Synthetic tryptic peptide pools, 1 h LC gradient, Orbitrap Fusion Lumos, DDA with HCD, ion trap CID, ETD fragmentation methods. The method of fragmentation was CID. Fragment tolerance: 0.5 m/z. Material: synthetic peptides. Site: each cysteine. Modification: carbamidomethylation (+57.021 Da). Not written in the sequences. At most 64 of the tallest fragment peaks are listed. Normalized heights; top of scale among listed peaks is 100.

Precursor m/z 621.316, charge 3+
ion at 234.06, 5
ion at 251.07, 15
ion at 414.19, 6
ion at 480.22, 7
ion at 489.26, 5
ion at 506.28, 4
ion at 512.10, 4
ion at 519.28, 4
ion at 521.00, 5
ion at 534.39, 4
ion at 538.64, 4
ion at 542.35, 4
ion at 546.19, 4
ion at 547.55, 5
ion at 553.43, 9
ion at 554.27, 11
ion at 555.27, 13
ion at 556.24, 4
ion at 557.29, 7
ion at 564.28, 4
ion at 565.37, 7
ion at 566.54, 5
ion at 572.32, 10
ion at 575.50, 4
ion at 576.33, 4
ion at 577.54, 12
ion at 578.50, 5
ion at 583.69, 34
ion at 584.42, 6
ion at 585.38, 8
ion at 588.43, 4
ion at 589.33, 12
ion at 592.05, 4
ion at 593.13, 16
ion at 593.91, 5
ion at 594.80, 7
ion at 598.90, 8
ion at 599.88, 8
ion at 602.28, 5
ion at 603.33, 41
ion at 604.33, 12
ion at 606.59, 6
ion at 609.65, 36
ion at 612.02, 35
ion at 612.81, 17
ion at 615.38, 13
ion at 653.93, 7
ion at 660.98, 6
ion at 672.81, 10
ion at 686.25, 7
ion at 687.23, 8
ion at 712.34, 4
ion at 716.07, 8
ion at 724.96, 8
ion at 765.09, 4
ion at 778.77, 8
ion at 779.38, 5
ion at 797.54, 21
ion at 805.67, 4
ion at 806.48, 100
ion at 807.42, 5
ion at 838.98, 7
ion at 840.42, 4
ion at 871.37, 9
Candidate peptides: {"LHYQLTEHQRIHTGE": "99%"}
Formula: C81H124N26O25
Calculated monoisotopic mass: 1860.9231 Da
Intensity explained: 38%
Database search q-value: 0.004
Termini: one end was not made by the enzyme
Labelled peaks: 251.07 [b2]; 414.19 [b3]; 489.26 [y8^2+]; 542.35 [b4]; 553.43 [b13^3+ or y9^2+]; 572.32 [b14^3+]; 583.69 [y14^3+]; 615.38 [prec-H2O^3+]; 653.93 [b10^2+]; 660.98 [y11^2+]; 712.34 [y6]; 716.07 [y12-H2O^2+]; 724.96 [y12^2+]; 797.54 [y13-H2O^2+]; 806.48 [y13^2+]; 840.42 [y7]